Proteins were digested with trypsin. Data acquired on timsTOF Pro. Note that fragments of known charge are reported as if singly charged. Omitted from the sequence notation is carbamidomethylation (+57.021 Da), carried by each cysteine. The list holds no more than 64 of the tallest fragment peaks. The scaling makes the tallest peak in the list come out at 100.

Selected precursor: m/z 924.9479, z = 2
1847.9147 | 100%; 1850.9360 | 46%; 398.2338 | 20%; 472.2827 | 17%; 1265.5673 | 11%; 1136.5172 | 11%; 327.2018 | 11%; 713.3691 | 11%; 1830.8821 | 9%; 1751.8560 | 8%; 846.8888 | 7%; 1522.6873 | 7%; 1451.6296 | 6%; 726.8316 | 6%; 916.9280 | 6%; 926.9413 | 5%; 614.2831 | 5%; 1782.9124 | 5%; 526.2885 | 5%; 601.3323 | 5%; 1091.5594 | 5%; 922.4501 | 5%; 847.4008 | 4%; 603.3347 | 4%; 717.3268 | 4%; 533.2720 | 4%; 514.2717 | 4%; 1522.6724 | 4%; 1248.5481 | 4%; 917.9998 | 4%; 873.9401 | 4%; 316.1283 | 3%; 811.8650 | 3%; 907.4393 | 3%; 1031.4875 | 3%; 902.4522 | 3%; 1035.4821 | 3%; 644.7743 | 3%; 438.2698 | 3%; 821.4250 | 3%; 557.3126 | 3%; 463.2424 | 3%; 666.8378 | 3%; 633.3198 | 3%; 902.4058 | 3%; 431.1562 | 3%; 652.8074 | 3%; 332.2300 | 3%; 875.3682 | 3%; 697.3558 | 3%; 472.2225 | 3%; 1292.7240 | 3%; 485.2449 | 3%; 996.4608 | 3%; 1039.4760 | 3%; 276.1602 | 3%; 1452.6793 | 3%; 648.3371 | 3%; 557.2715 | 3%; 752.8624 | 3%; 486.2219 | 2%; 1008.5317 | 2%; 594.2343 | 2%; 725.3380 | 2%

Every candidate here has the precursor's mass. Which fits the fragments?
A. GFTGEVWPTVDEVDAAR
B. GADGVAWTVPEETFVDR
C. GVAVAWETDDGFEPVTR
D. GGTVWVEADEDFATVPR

C fits best.

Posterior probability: 99%
Peaks accounted for:
b4	327.2018
b5	398.2338
y4	472.2827
y5	601.3323
b7	713.3691
y12-H2O++	717.3268
y15++	846.8888
y8-H2O	902.4522
y9	1035.4821
y10	1136.5172
b12	1248.5481
y11	1265.5673
y12	1451.6296
y13	1522.6873